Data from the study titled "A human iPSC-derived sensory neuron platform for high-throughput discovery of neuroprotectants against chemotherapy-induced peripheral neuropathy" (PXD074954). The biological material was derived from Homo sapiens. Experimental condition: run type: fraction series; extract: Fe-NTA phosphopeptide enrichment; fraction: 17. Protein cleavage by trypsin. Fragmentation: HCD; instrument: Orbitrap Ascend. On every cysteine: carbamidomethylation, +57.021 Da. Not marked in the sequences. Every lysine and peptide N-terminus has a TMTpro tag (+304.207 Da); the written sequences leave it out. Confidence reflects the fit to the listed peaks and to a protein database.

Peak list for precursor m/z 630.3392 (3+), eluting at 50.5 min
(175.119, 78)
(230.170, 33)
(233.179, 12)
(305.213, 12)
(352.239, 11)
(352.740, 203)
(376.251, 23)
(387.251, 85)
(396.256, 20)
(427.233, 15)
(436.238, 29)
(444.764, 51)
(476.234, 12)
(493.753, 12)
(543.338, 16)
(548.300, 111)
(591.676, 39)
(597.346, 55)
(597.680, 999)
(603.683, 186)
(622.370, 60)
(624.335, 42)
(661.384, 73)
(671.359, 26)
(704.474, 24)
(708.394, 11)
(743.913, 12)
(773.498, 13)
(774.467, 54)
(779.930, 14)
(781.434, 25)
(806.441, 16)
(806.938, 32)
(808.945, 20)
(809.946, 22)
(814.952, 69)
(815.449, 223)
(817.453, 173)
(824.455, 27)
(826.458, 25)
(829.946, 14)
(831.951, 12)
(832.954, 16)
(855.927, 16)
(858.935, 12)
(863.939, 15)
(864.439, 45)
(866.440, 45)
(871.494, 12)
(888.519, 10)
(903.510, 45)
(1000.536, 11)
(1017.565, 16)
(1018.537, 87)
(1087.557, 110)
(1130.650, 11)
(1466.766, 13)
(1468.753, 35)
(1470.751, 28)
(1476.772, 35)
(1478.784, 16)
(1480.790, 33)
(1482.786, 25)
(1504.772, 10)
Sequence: AGDLLEDS[Phospho]PKR
P(correct): 0.99
Also possible: none
Monoisotopic mass: 1887.9952 Da | Share of listed intensity explained: 61% | Protein: Hepatoma-derived growth factor (HDGF, P51858) | Position in protein: 158-168 | Species: Homo sapiens | Measured neutral mass: 1887.996 Da | Order not fixed by the main ion series: G2-D3, P9-K10
Interpreted peaks:
(175.119, 78) [y1]
(230.170, 33) [n/a]
(233.179, 12) [n/a]
(305.213, 12) [intact tag]
(352.239, 11) [n/a]
(352.740, 203) [y3++]
(376.251, 23) [b1]
(387.251, 85) [y4-H3PO4++]
(396.256, 20) [n/a]
(427.233, 15) [y4-H2O++]
(436.238, 29) [y4++]
(444.764, 51) [y5-H3PO4++]
(476.234, 12) [n/a]
(493.753, 12) [y5++]
(543.338, 16) [n/a]
(548.300, 111) [b3]
(591.676, 39) [n/a]
(597.346, 55) [n/a]
(597.680, 999) [p-H3PO4+++]
(603.683, 186) [n/a]
(622.370, 60) [y8-H3PO4++]
(624.335, 42) [p-H2O+++]
(661.384, 73) [b4]
(671.359, 26) [y8++]
(704.474, 24) [y3]
(708.394, 11) [y10-H3PO4++]
(743.913, 12) [n/a]
(773.498, 13) [y4-H3PO4]
(774.467, 54) [b5]
(779.930, 14) [n/a]
(781.434, 25) [n/a]
(806.441, 16) [n/a]
(806.938, 32) [n/a]
(808.945, 20) [n/a]
(809.946, 22) [n/a]
(814.952, 69) [n/a]
(815.449, 223) [n/a]
(817.453, 173) [n/a]
(824.455, 27) [n/a]
(826.458, 25) [n/a]
(829.946, 14) [n/a]
(831.951, 12) [n/a]
(832.954, 16) [n/a]
(855.927, 16) [n/a]
(858.935, 12) [n/a]
(863.939, 15) [n/a]
(864.439, 45) [n/a]
(866.440, 45) [n/a]
(871.494, 12) [n/a]
(888.519, 10) [y5-H3PO4]
(903.510, 45) [b6]
(1000.536, 11) [b7-H2O]
(1017.565, 16) [y6-H3PO4]
(1018.537, 87) [b7]
(1087.557, 110) [b8-H3PO4]
(1130.650, 11) [y7-H3PO4]
(1466.766, 13) [n/a]
(1468.753, 35) [n/a]
(1470.751, 28) [n/a]
(1476.772, 35) [n/a]
(1478.784, 16) [n/a]
(1480.790, 33) [n/a]
(1482.786, 25) [n/a]
(1504.772, 10) [n/a]